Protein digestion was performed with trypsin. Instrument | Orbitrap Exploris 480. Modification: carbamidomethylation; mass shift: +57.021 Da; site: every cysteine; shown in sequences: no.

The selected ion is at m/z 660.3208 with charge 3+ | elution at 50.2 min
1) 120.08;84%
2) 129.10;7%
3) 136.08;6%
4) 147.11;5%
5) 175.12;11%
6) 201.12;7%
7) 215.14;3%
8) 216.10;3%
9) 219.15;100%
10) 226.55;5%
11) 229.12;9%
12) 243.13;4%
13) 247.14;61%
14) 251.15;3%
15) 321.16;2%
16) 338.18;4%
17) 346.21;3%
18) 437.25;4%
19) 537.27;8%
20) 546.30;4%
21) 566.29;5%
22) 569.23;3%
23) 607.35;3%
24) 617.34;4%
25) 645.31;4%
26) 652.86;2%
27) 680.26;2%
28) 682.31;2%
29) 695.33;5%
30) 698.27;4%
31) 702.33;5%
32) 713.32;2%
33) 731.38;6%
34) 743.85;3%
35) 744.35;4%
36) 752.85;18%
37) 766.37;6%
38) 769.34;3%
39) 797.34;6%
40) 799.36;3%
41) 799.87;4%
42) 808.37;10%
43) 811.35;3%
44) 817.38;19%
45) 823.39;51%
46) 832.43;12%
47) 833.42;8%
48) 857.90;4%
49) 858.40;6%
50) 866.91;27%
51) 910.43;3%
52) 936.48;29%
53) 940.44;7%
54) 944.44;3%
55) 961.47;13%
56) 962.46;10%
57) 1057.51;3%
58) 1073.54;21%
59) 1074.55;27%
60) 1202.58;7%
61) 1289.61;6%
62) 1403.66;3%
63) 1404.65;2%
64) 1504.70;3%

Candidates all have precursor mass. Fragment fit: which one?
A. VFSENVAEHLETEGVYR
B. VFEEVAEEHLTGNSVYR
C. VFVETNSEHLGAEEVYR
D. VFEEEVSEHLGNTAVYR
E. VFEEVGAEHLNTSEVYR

Choice C, VFVETNSEHLGAEEVYR. b and y ions matched to peaks: 7 for A, 7 for B, 22 for C, 6 for D and 7 for E.

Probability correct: 99%
Fragment ions: 175.12 y(1); 338.18 y(2); 437.25 y(3); 566.29 y(4); 695.33 y(5); 766.37 y(6); 823.39 y(7); 936.48 y(8); 1073.54 y(9); 537.27 y(9)++; 1202.58 y(10); 1289.61 y(11); 645.31 y(11)++; 1403.66 y(12); 702.33 y(12)++; 1504.70 y(13); 752.85 y(13)++; 817.38 y(14)++; 866.91 y(15)++; 940.44 y(16)++; 247.14 b(2); 346.21 b(3); 321.16 y(2)-NH3; 743.85 y(13)-H2O++; 744.35 y(13)-NH3++; 808.37 y(14)-H2O++; 857.90 y(15)-H2O++; 858.40 y(15)-NH3++; 219.15 a(2); 201.12 int(VE-CO); 216.10 int(TN); 229.12 int(VE); 251.15 int(HL); 120.08 imm(F); 136.08 imm(Y)
Probably mixed in: FVIETNAGNTVR, 2+, precursor 660.85. Ions: 546.30 y(5); 617.34 y(6); 731.38 y(7); 832.43 y(8); 961.47 y(9); 1074.55 y(10)